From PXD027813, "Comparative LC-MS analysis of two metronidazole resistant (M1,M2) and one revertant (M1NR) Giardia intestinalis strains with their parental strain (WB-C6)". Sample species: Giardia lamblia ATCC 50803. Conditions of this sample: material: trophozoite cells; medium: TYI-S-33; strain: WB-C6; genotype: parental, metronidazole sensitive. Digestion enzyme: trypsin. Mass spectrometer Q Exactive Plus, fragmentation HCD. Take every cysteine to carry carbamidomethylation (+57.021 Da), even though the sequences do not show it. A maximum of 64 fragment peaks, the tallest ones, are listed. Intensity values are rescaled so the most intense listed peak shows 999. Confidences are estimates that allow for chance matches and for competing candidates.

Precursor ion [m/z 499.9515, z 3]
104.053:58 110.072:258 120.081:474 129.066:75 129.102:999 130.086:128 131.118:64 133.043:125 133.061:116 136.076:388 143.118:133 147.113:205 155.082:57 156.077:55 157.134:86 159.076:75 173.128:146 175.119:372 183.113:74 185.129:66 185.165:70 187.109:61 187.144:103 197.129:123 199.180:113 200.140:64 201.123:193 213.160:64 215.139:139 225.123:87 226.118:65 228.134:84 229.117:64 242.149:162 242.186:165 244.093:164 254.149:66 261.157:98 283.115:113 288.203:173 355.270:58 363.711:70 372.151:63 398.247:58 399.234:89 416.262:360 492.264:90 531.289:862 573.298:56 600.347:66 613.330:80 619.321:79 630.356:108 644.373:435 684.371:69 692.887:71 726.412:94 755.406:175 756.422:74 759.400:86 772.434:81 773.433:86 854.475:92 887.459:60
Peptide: IKIQQDQLDQIR 99%
Mass error: +1.1 ppm
From protein: Ankyrin repeat protein 1 (GL50803_0027925, A8B440)
Stretches of unproven order: none
Labelled peaks: 175.12 is y1, 288.20 is y2, 416.26 is y3, 531.29 is y4, 644.37 is y5, 772.43 is y6, 887.46 is y7, 692.89 is y11++, 242.19 is b2, 355.27 is b3, 726.41 is b6, 363.71 is b6++, 854.48 is b7, 399.23 is y3-NH3, 755.41 is y6-NH3, 684.37 is y11-NH3++, 372.15 is QQD internal